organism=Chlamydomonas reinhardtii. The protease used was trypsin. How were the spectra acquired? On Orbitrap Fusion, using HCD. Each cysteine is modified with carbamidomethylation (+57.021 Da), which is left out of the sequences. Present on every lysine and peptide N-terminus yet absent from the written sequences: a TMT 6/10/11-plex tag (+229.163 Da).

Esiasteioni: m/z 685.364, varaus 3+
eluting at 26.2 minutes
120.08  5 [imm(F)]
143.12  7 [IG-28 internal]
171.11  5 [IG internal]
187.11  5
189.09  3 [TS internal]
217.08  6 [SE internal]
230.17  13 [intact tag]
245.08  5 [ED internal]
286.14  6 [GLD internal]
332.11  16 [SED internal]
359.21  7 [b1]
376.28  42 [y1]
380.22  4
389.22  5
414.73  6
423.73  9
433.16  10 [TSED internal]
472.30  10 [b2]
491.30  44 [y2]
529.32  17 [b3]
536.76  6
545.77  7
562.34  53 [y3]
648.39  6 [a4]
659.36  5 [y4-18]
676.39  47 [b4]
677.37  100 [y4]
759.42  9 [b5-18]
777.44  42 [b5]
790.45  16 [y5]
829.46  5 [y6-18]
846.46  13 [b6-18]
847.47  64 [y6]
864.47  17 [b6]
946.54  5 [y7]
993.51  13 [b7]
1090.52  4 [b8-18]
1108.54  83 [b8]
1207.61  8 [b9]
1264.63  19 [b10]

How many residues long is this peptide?
It contains 15 residues.

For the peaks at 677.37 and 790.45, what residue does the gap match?
It works out to 113.08, which fits leucine or isoleucine (L/I) (residue mass 113.08).

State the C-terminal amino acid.
K, that is, lysine.

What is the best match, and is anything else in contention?
EIGFTSEDVGLDADK [0.99]

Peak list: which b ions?
b1, b2, b3, b4, b5, b6, b7, b8, b9 and b10.

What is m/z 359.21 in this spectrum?
m/z 359.21 is due to b1, that is, the first residue (E), charge 1+.